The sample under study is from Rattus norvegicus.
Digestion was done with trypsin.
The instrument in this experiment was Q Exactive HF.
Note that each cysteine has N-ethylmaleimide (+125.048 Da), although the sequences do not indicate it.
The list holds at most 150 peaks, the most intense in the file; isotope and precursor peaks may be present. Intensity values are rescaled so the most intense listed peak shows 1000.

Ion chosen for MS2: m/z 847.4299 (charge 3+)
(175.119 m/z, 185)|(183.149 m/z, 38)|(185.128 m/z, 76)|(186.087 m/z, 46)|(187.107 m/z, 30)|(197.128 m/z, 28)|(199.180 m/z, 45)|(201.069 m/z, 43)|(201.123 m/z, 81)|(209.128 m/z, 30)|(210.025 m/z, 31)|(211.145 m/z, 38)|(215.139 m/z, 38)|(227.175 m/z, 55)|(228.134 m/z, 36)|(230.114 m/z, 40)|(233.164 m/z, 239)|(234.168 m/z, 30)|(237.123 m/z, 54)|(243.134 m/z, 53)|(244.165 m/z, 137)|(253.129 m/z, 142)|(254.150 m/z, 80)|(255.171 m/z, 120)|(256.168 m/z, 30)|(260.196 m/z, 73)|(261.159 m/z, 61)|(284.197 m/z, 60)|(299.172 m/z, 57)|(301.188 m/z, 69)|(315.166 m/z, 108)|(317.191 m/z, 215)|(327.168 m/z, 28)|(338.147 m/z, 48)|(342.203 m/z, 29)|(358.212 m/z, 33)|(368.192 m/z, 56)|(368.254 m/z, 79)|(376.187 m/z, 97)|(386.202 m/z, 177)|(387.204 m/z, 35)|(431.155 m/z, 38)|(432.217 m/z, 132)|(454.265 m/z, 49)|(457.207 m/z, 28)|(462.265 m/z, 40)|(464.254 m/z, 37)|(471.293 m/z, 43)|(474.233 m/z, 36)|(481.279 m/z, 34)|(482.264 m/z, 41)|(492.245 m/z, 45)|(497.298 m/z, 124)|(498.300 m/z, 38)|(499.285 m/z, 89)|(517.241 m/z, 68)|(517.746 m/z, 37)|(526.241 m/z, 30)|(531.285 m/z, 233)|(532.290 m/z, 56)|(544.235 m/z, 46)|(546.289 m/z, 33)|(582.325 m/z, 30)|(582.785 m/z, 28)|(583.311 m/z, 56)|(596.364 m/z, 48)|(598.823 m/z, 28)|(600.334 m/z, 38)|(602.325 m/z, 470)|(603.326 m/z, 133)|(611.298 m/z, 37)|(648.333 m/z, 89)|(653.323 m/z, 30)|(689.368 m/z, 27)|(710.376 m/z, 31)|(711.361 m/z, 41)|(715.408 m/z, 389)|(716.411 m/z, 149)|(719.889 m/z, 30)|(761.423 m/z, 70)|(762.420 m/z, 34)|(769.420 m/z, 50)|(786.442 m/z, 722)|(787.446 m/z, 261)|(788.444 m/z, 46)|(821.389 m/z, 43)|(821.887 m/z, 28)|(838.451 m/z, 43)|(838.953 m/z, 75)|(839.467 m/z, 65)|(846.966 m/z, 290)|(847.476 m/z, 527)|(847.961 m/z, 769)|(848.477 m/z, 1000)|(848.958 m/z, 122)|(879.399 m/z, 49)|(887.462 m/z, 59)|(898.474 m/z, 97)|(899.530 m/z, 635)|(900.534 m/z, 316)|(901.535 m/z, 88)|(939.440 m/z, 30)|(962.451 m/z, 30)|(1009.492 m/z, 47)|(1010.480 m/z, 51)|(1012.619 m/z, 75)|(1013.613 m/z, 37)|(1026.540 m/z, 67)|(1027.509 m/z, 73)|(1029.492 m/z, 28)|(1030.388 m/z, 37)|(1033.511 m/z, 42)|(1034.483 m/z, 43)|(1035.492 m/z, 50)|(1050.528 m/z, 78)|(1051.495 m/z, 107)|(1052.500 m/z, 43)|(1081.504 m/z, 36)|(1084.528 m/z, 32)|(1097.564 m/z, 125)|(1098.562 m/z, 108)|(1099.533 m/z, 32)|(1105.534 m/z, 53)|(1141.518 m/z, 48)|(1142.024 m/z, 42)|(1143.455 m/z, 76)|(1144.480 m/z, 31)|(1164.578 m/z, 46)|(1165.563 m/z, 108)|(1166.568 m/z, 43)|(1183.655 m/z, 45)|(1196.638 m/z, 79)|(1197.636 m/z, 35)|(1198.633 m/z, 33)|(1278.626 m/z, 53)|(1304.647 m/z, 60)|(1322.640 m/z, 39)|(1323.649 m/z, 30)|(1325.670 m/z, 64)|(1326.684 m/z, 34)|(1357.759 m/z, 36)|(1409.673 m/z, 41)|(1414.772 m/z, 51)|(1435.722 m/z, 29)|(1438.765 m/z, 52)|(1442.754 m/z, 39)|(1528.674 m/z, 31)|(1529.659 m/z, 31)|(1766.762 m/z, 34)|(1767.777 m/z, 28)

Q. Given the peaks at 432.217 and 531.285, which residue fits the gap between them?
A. A difference of 99.068 is observed; it matches valine (V), residue mass 99.068.

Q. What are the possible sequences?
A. SLNALTQCAASGDGNILALAVDAAR
Match probability: 0.99
Runners-up: none close

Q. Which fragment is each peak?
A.
* 175.12 = y1
* 185.13 = int(AL)
* 186.09 = int(NA)
* 197.13 = int(LT-H2O)
* 199.18 = int(IL-CO)
* 201.12 = b2
* 215.14 = int(LT)
* 227.18 = int(IL)
* 228.13 = int(LN)
* 230.11 = int(TQ)
* 284.20 = int(LAV)
* 299.17 = int(LNA)
* 315.17 = b3
* 317.19 = y3
* 358.21 = y7^2
* 368.19 = b4-H2O
* 386.20 = b4
* 387.20 = b4 13C
* 432.22 = y4
* 471.29 = a5
* 481.28 = b5-H2O
* 482.26 = b5-NH3
* 499.29 = b5
* 531.29 = y5
* 532.29 = y5 13C
* 582.33 = b6-H2O
* 583.31 = b6-NH3
* 600.33 = b6
* 602.33 = y6
* 603.33 = y6 13C
* 710.38 = b7-H2O
* 711.36 = b7-NH3
* 715.41 = y7
* 716.41 = y7 13C
* 769.42 = y8-NH3
* 786.44 = y8
* 787.45 = y8 13C
* 788.44 = y8 13C2
* 899.53 = y9
* 900.53 = y9 13C
* 901.54 = y9 13C2
* 1012.62 = y10
* 1081.50 = b10-NH3
* 1442.75 = y15
* 1528.67 = b15

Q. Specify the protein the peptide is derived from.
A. Methylmalonyl-CoA mutase, mitochondrial (Mmut, D3ZKG1), residues 616 to 640.

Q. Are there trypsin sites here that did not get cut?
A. There are none.

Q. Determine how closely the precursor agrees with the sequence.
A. Calc. m/z 847.4306, error -0.9 ppm.

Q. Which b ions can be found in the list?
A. b2, b3, b4, b5, b6 and b15.